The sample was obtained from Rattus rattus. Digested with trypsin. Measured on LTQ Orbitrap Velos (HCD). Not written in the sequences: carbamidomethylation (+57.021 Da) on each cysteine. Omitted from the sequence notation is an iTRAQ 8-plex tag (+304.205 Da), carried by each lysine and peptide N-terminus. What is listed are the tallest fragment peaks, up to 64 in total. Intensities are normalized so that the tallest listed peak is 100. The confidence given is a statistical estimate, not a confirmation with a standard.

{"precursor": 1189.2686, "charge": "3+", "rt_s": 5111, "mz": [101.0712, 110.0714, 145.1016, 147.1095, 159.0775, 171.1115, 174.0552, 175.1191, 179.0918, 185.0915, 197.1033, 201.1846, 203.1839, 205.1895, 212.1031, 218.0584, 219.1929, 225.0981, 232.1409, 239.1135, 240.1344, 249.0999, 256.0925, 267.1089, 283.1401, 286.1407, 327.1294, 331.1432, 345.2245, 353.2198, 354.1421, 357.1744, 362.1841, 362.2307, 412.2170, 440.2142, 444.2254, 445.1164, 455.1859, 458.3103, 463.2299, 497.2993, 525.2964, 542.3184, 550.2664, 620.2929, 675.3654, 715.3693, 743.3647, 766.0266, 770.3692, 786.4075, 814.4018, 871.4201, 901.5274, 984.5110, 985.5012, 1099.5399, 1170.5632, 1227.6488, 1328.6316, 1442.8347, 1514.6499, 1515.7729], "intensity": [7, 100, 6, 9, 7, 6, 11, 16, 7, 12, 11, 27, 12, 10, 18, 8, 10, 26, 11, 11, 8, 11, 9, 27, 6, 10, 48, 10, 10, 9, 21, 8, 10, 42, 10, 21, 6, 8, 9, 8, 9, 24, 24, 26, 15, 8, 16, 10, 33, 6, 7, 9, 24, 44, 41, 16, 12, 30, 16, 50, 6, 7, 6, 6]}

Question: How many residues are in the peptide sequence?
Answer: Residues: 30.

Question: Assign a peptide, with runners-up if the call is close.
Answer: GYW[Dioxidation]AGLDASAQTTSHELTIPNDLIGCIIGR
Certainty: 0.90

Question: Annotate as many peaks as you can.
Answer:
110.0714  immonium H
1227.6488  y11
327.1294  internal PND
871.4201  b5
362.2307  b1
901.5274  y8
743.3647  b3
1099.5399  b7
267.1089  internal HE
225.0981  internal SH
497.2993  a2
814.4018  b4
525.2964  b2
440.2142  internal IPND
354.1421  internal SHE
212.1031  internal PN
984.5110  b6
1170.5632  b8
175.1191  y1
675.3654  y6
985.5012  b6 M+1
232.1409  y2
197.1033  internal SH-CO
239.1135  internal HE-CO
249.0999  internal HE-H2O
286.1407  internal GLD
345.2245  y3
715.3693  a3
331.1432  internal IGC
786.4075  a4
455.1859  internal TSHE
218.0584  internal GC
357.1744  internal AGLD
458.3103  y4
101.0712  immonium Q
159.0775  internal AS
1328.6316  b10
444.2254  internal LIGC
171.1115  internal GL

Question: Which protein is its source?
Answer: Poly(rC) binding protein 2 (Pcbp2, A0A8I6AP00, Rattus norvegicus), residues 273 to 302.

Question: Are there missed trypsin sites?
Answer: Zero missed sites.